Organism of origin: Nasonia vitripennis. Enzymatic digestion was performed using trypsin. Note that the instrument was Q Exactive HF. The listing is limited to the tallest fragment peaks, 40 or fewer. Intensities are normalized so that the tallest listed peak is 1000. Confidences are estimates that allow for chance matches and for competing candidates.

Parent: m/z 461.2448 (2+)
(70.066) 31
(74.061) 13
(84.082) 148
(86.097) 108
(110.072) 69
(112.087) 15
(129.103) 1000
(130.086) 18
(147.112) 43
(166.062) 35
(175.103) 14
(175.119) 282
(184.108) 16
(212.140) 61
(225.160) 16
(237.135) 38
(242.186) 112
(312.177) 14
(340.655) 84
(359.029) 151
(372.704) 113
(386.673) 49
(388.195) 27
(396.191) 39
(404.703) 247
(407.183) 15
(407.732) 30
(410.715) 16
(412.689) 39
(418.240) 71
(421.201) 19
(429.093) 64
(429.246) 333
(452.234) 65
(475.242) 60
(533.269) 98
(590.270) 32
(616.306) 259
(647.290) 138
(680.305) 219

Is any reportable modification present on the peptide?
Yes. Mods: oxidation on M3.

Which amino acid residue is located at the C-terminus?
Arginine, symbol R.

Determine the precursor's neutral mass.
920.475 Da. Working: subtract the proton mass 1.00728 from the m/z, then multiply by 2.

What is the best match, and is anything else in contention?
LKM(+15.99)DKDR
Estimated probability: 99%
Lower-ranked matches: none found

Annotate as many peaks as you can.
429.25	precursor-CH4SO++
175.12	y1
616.31	y5-CH4SO
404.70	y6++
680.31	y5
84.08	K-NH3 immonium
372.70	y6-CH4SO++
242.19	b2
86.10	L/I immonium
533.27	y4
340.66	y5++
418.24	y3
452.23	precursor-H2O++
396.19	y6-NH3++
225.16	b2-NH3
112.09	R-NH3 immonium

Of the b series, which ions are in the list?
b2.